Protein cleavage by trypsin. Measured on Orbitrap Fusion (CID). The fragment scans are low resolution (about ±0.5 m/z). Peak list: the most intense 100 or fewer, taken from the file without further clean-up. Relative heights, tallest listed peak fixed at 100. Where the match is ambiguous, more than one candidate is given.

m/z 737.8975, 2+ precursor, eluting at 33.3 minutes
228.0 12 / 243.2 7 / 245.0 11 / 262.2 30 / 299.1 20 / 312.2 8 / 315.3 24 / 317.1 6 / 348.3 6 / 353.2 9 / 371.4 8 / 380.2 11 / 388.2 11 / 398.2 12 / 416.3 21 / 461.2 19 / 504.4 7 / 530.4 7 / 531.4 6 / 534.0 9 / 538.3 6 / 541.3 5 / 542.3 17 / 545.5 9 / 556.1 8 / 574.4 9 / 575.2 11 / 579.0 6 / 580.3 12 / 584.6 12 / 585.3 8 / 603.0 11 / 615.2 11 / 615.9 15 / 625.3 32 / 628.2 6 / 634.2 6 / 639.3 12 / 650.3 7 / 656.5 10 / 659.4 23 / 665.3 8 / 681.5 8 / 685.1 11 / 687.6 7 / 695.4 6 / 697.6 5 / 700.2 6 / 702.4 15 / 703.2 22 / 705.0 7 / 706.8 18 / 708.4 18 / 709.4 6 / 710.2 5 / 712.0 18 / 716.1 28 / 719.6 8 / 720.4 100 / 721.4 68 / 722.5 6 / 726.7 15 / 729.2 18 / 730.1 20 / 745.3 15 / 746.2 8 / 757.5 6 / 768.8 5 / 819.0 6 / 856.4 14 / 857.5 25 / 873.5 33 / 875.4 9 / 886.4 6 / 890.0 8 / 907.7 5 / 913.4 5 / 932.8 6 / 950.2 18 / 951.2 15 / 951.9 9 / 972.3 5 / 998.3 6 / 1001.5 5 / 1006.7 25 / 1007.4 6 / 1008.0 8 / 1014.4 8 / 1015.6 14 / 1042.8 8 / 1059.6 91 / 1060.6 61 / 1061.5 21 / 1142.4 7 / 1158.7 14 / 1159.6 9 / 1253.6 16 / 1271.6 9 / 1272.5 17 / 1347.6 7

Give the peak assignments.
{"461.2": "y4", "574.4": "y5 +L", "745.3": "y7 +GN", "873.5": "y8 +Q", "1059.6": "y9 +W", "530.4": "y9^2", "1158.7": "y10 +V", "687.6": "y13^2 +GSA", "317.1": "b4", "416.3": "b5 +V", "1014.4": "b10", "1271.6": "b12 +KE", "315.3": "y3-H2O", "228.0": "b3-H2O", "299.1": "b4-H2O", "398.2": "b5-H2O", "1253.6": "b12-H2O", "388.2": "a5", "729.2": "p-H2O^2", "746.2": "y7 isotope", "1060.6": "y9 isotope", "1159.6": "y10 isotope"}

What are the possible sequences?
1. TGSAVWQGNLKEGK (very strong, 99%)

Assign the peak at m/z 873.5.
The ion y8 accounts for m/z 873.5: the last 8 residues (QGNLKEGK), charge 1+.

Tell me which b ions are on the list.
b4, b5, b10 and b12.